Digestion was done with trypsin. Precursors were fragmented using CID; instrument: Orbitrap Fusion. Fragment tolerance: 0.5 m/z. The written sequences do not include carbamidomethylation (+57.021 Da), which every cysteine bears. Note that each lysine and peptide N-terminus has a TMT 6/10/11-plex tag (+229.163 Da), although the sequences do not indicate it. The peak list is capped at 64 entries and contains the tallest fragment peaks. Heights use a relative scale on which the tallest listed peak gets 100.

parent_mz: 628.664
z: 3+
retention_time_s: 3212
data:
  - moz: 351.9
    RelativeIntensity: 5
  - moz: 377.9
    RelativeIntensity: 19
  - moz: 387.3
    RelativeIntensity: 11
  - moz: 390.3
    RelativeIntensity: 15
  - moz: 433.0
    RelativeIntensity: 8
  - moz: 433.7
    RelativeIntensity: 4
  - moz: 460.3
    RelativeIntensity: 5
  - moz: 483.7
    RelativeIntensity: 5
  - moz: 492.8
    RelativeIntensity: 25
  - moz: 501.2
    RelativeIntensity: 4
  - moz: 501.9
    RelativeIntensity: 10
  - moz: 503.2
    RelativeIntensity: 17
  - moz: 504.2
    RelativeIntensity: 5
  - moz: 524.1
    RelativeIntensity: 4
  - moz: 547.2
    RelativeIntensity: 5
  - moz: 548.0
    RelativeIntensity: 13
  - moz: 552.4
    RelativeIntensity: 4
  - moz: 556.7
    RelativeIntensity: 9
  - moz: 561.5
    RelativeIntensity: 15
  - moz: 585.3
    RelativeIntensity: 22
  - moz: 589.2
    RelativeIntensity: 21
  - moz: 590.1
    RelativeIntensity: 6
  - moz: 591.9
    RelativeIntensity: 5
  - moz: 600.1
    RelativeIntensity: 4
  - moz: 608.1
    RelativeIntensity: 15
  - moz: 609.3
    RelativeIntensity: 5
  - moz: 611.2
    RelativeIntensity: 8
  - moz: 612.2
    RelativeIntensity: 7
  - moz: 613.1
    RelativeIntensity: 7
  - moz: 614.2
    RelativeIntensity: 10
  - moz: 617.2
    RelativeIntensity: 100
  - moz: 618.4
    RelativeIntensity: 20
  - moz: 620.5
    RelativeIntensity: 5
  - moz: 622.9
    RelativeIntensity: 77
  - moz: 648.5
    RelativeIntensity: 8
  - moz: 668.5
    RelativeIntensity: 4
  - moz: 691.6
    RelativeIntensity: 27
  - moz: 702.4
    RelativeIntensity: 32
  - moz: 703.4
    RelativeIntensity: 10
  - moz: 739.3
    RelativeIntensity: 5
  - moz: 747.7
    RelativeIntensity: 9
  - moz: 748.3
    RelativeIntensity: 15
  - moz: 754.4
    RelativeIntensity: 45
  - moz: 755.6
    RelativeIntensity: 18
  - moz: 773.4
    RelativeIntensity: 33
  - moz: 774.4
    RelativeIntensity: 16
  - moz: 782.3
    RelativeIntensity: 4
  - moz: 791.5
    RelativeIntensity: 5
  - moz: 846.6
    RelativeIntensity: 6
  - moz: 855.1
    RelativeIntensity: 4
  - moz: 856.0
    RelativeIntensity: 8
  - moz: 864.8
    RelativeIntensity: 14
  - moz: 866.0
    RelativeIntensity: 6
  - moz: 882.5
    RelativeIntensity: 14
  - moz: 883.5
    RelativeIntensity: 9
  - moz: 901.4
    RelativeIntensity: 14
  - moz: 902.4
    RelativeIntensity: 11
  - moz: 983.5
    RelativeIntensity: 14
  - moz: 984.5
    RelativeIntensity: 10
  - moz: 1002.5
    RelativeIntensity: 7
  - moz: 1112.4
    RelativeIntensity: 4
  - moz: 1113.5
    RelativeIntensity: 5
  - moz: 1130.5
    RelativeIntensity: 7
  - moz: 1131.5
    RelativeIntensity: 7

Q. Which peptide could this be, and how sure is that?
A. TEELAQTQHNLSQR - 99%

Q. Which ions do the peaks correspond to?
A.
  377.9 y6 2+
  387.3 b5 2+
  390.3 y3
  460.3 b2
  501.9 b7 2+
  503.2 y4
  504.2 y4 13C
  556.7 y9 2+ or b8-H2O 2+
  589.2 b3
  590.1 b3 13C
  591.9 y10 2+
  617.2 y5
  622.9 p-H2O 3+
  648.5 y11 2+
  691.6 b10 2+
  702.4 b4
  703.4 b4 13C
  748.3 b11 2+
  754.4 y6
  755.6 y6 13C
  773.4 b5
  774.4 b5 13C
  791.5 b12 2+
  882.5 y7
  883.5 y7 13C
  901.4 b6
  983.5 y8
  1002.5 b7
  1113.5 b8-NH3
  1130.5 b8